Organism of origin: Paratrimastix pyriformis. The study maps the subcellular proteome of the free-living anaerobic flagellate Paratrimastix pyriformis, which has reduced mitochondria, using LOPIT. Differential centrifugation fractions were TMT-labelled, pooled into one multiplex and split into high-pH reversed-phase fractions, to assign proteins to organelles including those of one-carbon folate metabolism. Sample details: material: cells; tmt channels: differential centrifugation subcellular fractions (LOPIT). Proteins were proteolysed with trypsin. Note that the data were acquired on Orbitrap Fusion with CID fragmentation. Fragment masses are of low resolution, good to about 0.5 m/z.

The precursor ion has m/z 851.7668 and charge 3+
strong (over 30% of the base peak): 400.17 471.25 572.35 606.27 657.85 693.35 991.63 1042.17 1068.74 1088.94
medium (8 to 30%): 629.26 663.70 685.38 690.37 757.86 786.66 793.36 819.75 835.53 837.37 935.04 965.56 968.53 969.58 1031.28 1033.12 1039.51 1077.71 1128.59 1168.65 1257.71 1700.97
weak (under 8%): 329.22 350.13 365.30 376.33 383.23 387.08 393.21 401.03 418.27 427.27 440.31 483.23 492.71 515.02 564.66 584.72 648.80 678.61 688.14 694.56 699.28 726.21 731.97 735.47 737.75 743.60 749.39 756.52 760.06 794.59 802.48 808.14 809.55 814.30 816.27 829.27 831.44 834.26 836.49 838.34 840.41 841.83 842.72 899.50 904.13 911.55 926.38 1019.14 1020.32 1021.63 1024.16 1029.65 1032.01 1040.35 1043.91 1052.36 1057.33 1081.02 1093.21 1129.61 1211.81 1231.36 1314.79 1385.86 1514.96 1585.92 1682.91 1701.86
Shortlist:
1. [+229.1629]-YPSLFQYEGAEADPALTAPQR (99%)
Modified residues: a TMT 6/10/11-plex tag on the N-terminus | Chemical formula: C113[13C]4H174N27[15N]O36 | Share of listed intensity explained: 67% | Bonds covered: 16 of 20 | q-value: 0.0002 | Residues the ladder does not order: P2-L4, P19-R21
Ion assignments:
y3 400.17
y4 471.25
y5 572.35
y6 685.38
y7 756.52
y8^2 427.27
y9 968.53
y10 1039.51
y11 1168.65
y11^2 584.72
y13^2 648.80
y20^2 1081.02
b1 393.21
b4 690.37
b5 837.37
b6 965.56
b7 1128.59
b8 1257.71
b8^2 629.26
b9 1314.79
b9^2 657.85
b10^2 693.35
b11^2 757.86
b12 1585.92
b12^2 793.36
b13 1700.97
b14^2 899.50
b15^2 935.04
b16^2 991.63
b17^2 1042.17
b18^2 1077.71
y3-NH3 383.23
y8-H2O 835.53
b18-H2O^2 1068.74
a1 365.30
y3 isotope 401.03
b5 isotope 838.34
y9 isotope 969.58
y10 isotope 1040.35
b7 isotope 1129.61
b13 isotope 1701.86